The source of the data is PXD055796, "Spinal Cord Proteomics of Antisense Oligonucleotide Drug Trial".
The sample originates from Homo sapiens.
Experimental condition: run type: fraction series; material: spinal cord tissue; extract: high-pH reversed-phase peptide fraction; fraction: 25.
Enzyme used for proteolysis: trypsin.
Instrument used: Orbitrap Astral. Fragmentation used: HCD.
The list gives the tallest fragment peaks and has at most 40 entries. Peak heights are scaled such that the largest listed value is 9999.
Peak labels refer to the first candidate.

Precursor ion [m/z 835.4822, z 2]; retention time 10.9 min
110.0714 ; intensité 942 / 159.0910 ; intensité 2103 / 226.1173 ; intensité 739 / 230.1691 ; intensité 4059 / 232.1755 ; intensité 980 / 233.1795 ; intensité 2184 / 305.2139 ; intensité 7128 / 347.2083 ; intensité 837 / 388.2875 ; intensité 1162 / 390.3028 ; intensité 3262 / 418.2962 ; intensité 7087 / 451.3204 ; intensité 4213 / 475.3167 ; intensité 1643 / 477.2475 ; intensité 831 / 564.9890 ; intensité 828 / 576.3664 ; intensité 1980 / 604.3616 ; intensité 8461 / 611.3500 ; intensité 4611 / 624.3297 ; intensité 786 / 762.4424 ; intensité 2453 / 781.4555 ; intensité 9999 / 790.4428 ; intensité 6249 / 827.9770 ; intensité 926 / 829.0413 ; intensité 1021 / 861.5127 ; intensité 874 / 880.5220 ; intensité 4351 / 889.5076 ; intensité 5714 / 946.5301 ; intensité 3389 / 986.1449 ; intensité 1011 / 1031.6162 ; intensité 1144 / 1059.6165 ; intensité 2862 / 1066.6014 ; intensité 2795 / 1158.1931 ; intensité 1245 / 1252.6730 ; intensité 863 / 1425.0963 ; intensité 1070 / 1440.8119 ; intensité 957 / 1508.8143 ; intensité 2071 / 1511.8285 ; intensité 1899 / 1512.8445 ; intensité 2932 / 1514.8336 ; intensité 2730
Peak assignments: {"y1": 451.3204, "y2": 611.3500, "y4": 781.4555, "y5": 880.5220, "y6": 1066.6014, "y8": 1252.6730, "b1": 418.2962, "b2": 475.3167, "b3": 604.3616, "b4": 790.4428, "b5": 889.5076, "b6": 946.5301, "b7": 1059.6165, "a1": 390.3028, "a3": 576.3664, "a4": 762.4424, "a5": 861.5127, "a7": 1031.6162, "immonium W": 159.0910, "whole tag": 305.2139}
Top candidate: (+304.21)-LGEWVGLC(+57.02)K(+304.21) (very strong)
Modifications: a TMTpro tag on the N-terminus, carbamidomethylation on C8 and a TMTpro tag on K9; Elemental formula: C64[13C]14H126N14[15N]4O19S; Error: -1.2 ppm; Matched intensity: 74%; Backbone bonds with an ion: 8 of 8; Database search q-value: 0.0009; Source protein: Small ribosomal subunit protein eS12 (RPS12, P25398); Location: 85-93; Order not fixed by the main ion series: none